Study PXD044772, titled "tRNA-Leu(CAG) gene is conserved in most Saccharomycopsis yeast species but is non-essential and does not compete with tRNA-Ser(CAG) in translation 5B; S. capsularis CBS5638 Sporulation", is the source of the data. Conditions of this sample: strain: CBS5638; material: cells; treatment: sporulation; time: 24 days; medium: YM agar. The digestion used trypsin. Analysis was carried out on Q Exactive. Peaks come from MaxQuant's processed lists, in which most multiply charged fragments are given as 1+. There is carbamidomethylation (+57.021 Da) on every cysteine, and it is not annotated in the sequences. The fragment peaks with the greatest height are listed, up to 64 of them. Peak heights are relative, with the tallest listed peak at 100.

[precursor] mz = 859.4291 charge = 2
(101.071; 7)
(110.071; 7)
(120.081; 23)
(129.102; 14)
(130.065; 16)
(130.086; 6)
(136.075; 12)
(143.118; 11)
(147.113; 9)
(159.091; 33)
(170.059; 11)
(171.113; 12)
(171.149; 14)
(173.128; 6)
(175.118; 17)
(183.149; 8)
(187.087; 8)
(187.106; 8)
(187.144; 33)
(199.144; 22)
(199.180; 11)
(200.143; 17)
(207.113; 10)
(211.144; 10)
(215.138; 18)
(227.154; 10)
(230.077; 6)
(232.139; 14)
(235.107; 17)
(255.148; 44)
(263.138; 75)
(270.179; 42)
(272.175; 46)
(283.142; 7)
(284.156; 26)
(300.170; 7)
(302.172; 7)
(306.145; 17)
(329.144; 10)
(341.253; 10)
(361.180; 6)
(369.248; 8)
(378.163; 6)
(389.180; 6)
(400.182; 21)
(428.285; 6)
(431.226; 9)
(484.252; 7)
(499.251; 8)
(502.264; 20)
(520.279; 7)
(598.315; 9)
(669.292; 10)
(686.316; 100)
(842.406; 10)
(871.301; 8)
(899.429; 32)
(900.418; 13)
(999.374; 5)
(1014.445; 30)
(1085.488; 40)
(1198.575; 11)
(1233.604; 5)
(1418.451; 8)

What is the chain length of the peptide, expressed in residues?
The peptide has 17 residues.

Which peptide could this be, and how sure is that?
TLAFAISDGGVPNNEGR
ID confidence: secure

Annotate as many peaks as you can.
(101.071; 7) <unassigned>
(110.071; 7) <unassigned>
(120.081; 23) <immonium F>
(129.102; 14) <unassigned>
(130.065; 16) <unassigned>
(130.086; 6) <unassigned>
(136.075; 12) <unassigned>
(143.118; 11) <unassigned>
(147.113; 9) <unassigned>
(159.091; 33) <unassigned>
(170.059; 11) <unassigned>
(171.113; 12) <unassigned>
(171.149; 14) <unassigned>
(173.128; 6) <unassigned>
(175.118; 17) <y1>
(183.149; 8) <unassigned>
(187.087; 8) <unassigned>
(187.106; 8) <unassigned>
(187.144; 33) <a2>
(199.144; 22) <unassigned>
(199.180; 11) <unassigned>
(200.143; 17) <unassigned>
(207.113; 10) <unassigned>
(211.144; 10) <unassigned>
(215.138; 18) <b2>
(227.154; 10) <unassigned>
(230.077; 6) <DGG internal>
(232.139; 14) <y2>
(235.107; 17) <unassigned>
(255.148; 44) <unassigned>
(263.138; 75) <unassigned>
(270.179; 42) <unassigned>
(272.175; 46) <unassigned>
(283.142; 7) <unassigned>
(284.156; 26) <unassigned>
(300.170; 7) <unassigned>
(302.172; 7) <unassigned>
(306.145; 17) <unassigned>
(329.144; 10) <DGGV internal>
(341.253; 10) <unassigned>
(361.180; 6) <y3>
(369.248; 8) <unassigned>
(378.163; 6) <unassigned>
(389.180; 6) <unassigned>
(400.182; 21) <unassigned>
(428.285; 6) <unassigned>
(431.226; 9) <unassigned>
(484.252; 7) <unassigned>
(499.251; 8) <unassigned>
(502.264; 20) <unassigned>
(520.279; 7) <unassigned>
(598.315; 9) <unassigned>
(669.292; 10) <y6-NH3>
(686.316; 100) <y6>
(842.406; 10) <y8>
(871.301; 8) <unassigned>
(899.429; 32) <y9>
(900.418; 13) <unassigned>
(999.374; 5) <unassigned>
(1014.445; 30) <y10>
(1085.488; 40) <unassigned>
(1198.575; 11) <unassigned>
(1233.604; 5) <unassigned>
(1418.451; 8) <unassigned>

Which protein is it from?
Alanine--tRNA ligase (ALA1, A0AAV5QUI2, Saccharomycopsis crataegensis), residues 370 to 386.